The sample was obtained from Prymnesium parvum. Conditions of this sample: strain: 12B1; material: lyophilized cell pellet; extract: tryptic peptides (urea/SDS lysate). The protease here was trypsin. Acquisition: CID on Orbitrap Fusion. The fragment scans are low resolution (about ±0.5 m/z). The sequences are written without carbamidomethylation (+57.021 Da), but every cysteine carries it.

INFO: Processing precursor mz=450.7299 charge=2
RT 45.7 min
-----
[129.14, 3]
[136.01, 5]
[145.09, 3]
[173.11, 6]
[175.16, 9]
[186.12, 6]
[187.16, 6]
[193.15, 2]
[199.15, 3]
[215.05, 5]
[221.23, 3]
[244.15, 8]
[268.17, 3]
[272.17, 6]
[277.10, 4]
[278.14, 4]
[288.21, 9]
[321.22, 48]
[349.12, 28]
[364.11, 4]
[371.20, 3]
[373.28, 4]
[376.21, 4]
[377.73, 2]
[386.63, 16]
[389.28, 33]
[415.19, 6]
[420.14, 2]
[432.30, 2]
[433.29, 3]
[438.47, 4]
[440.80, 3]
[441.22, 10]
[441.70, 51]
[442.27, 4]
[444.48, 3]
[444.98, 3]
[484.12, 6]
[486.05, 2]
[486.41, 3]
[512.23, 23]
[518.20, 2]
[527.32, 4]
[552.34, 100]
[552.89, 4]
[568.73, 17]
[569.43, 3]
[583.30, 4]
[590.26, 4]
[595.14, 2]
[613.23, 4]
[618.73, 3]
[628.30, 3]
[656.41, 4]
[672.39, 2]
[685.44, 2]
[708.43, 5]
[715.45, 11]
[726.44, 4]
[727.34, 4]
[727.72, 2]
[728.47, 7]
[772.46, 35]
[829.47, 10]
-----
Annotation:
y1 +R 175.16
y2 +L 288.21
y3 +T 389.28
y4 +Y 552.34
y5 +Y 715.45
y6 +G 772.46
y6^2 386.63
y7 +G 829.47
b2 +AG 129.14
b3 +G 186.12
b4 +Y 349.12
b5 +Y 512.23
b6 +T 613.23
b7 +L 726.44
b7-H2O 708.43
a4 321.22
p-H2O^2 441.70
imm. Y 136.01
Proposed sequence: AGGYYTLR
Match confidence: 99%
Modifications: none; Chemical formula: C41H61N11O12; Mass error: -5.4 ppm; Intensity explained: 68%; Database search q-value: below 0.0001; Measured neutral mass: 899.445 Da; Order not fixed by the main ion series: none